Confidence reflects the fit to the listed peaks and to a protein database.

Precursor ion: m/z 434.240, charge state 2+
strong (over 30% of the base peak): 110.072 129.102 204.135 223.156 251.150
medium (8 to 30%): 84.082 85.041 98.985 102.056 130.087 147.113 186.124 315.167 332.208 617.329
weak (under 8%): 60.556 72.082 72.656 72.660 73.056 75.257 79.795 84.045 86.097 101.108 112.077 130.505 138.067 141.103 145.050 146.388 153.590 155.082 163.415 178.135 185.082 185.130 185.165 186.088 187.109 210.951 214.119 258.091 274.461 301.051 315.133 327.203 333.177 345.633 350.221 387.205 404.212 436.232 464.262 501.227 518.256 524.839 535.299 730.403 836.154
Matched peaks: y1 147.11, y2 204.14, y3 333.18, y4 404.21, y5 518.26, y6 617.33, y7 730.40, b2 251.15, b3 350.22, b4 464.26, b5 535.30, y1-H2O 129.10, y1-NH3 130.09, y2-H2O 186.12, y2-NH3 187.11, y3-H2O 315.17, y5-NH3 501.23, b3-H2O 332.21, a2 223.16, int. NA 186.09, int. VN 214.12, int. NAE 315.13, int. LVN 327.20, immonium V 72.08, immonium E-H2O 84.05, immonium K-NH3 84.08, immonium L/I 86.10, immonium K 101.11, immonium E 102.06, immonium H 110.07
Ranking:
#1 HLVNAEGK (99%)
Molecular formula: C37H62N12O12
Calculated monoisotopic mass: 866.4610 Da
Explained intensity: 76%
Bonds covered: 7 of 7
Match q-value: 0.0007
Species: Nitrospira moscoviensis
Peptide ends: one end was not made by the enzyme
Order not shown by the fragments: none

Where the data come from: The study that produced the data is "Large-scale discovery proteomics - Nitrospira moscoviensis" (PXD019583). This sample is of Nitrospira moscoviensis origin. Experimental condition: strain: M-1; genome: NZ_CP011801.1; material: cells; medium: NOB mineral salts medium with nitrite; setting: membrane bioreactor, steady state; extract: membrane protein fraction (DDM solubilised). The sample was digested using trypsin. The spectra were recorded on Q Exactive.